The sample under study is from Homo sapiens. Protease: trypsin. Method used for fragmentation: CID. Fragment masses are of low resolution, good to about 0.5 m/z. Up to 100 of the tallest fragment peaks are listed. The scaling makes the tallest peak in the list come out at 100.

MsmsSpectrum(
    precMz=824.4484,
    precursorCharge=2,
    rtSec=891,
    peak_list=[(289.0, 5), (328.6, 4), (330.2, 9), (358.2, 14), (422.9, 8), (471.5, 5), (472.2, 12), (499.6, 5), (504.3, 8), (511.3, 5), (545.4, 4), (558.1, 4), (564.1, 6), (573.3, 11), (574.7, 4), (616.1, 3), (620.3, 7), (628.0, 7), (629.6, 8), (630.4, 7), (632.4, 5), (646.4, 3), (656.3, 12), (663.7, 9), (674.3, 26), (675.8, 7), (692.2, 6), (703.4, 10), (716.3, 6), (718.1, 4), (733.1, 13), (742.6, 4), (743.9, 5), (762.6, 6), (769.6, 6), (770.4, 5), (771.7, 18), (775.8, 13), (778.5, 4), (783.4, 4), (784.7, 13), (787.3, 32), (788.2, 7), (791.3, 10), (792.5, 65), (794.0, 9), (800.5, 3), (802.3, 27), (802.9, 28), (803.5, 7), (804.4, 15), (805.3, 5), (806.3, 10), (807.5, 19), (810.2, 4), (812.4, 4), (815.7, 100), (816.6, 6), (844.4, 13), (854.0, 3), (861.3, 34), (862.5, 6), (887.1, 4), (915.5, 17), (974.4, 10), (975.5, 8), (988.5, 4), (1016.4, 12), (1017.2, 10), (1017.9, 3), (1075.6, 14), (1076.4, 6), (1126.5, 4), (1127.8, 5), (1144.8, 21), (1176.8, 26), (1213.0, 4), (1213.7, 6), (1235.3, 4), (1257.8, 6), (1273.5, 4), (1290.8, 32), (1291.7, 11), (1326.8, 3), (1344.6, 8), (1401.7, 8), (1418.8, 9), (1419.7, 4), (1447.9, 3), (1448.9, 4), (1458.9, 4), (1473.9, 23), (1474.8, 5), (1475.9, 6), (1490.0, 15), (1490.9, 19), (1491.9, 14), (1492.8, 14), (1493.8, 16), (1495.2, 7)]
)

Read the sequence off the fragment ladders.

Taking the precursor at m/z 824.4484 with its charge of 2+, we get a neutral mass of 1646.882 Da.

y series, read from the C-terminus, starting from water plus a proton (19.018):
y(n) 504.3: +485.3 = a gap that fits K(+229.16) + Q (order open)
y(n) 632.4: +128.1 = Q
y(n) 804.4: +172.0 = a gap that fits A + T, or D + G (order open)
y(n) 861.3: +56.9 = G
y(n) 974.4: +113.1 = L/I
y(n) 1075.6: +101.2 = T
y(n) 1176.8: +101.2 = T
y(n) 1290.8: +114.0 = N
MH+ minus the last y ion: 357.1 = Q with the terminal +229.16

b ions in order from the N-terminus, measured from a proton (1.007):
b1 358.2: +357.2 = Q with the terminal +229.16
b2 472.2: +114.0 = N
b3 573.3: +101.1 = T
b4 674.3: +101.0 = T
b5 787.3: +113.0 = L/I
b6 844.4: +57.1 = G
b7 915.5: +71.1 = A
b8 1016.4: +100.9 = T
b9 1144.8: +128.4 = Q
b10 1257.8: +113.0 = L/I
b11 1344.6: +86.8 = S
b12 1473.9: +129.3 = E
The whole peptide (MH+ - H2O) lies 156.0 above the last b ion, matching R

The matched sequence, (tmt)-QNTTLGATQLSER, has a theoretical mass of 1646.879 Da. Caveat: nothing in these steps tells L from I.

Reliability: very strong, 99%
Fragment matches: precursor-H2O²⁺ 815.7, y(8) 861.3, y(12) 1290.8, b(5) 787.3, b(4) 674.3, y(11) 1176.8, b(12) 1473.9, b(9) 1144.8, b(7) 915.5, y(7) 804.4, y(10) 1075.6, b(1) 358.2, b(6) 844.4, b(8) 1016.4, b(4)-H2O 656.3, b(2) 472.2, y(12) iso1 1291.7, b(3) 573.3, y(9) 974.4, a(1) 330.2, y(9) iso1 975.5, b(11) 1344.6, y(4) 504.3, b(5) iso1 788.2, y(6)-NH3 716.3, y(8) iso1 862.5, b(10) 1257.8, y(10) iso1 1076.4, b(12) iso1 1474.8, y(7) iso1 805.3, y(5) 632.4, a(3) 545.4, b(9)-H2O 1126.5, a(8) 988.5, b(11)-H2O 1326.8, a(4) 646.4